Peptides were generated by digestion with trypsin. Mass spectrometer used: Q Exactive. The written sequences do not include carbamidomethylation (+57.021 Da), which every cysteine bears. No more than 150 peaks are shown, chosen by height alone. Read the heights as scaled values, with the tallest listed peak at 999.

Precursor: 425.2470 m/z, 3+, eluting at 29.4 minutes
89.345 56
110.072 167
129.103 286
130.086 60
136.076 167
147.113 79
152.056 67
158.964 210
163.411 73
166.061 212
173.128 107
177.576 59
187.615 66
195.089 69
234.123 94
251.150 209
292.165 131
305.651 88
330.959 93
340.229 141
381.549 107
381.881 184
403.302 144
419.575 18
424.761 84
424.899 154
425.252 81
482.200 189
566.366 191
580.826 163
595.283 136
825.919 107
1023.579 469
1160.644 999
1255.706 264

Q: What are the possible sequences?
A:
- IHGTADIYKKK 0.99

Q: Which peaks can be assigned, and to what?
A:
immonium H 110.072
y1-H2O 129.103
y1-NH3 130.086
immonium Y 136.076
y1 147.113
internal HG 195.089
b2 251.150
internal YK 292.165
y5^2 340.229
y3 403.302
p-NH3^3 419.575
y4 566.366
y10^2 580.826
b6 595.283
y9 1023.579
y10 1160.644

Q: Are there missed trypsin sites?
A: Yes; the enzyme missed 2, after K9 and K10.

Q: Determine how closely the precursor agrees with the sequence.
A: The expected m/z is 425.2470, making the error +0.1 ppm.

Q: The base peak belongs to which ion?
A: The annotation at m/z 1160.644 is y10, which stands for the last 10 residues (HGTADIYKKK), charge 1+.